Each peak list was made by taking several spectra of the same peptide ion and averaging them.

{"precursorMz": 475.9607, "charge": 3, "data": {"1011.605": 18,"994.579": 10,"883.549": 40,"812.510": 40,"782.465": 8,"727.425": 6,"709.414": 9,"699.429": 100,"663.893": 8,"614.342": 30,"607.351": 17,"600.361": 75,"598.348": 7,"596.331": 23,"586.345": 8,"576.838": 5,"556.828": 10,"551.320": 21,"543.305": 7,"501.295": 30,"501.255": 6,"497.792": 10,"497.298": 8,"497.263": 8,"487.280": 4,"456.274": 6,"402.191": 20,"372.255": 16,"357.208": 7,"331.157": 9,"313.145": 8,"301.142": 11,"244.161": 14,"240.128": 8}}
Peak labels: y2 +PK = 244.161 | y3 +K = 372.255 | y4 +E = 501.295 | y5 +V = 600.361 | y6 +V = 699.429 | y7 +I = 812.510 | y8 +A = 883.549 | y9 +Q = 1011.605 | y10++ +T = 556.828 | y11++ +T = 607.351 | y12++ +L = 663.893 | b5 = 543.305 | b6 +A = 614.342 | b7 +I = 727.425 | y9-NH3 = 994.579 | y9-H2O++ = 497.298 | y9-NH3++ = 497.792 | y11-H2O++ = 598.348 | b6-H2O = 596.331 | b7-H2O = 709.414 | a6 = 586.345 | int(TQA) = 301.142 | int(TTQ-H2O) = 313.145 | int(TTQ) = 331.157 | int(VEK) = 357.208 | int(TTQA) = 402.191 | int(VVEK) = 456.274
Suggested sequence: VLTTQAIVVEKPK
Match probability: 99%
Calculated mass: 1424.8603 Da; Share of listed intensity explained: 90%

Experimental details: Origin (species): Zea mays. Fragmentation was carried out by CID.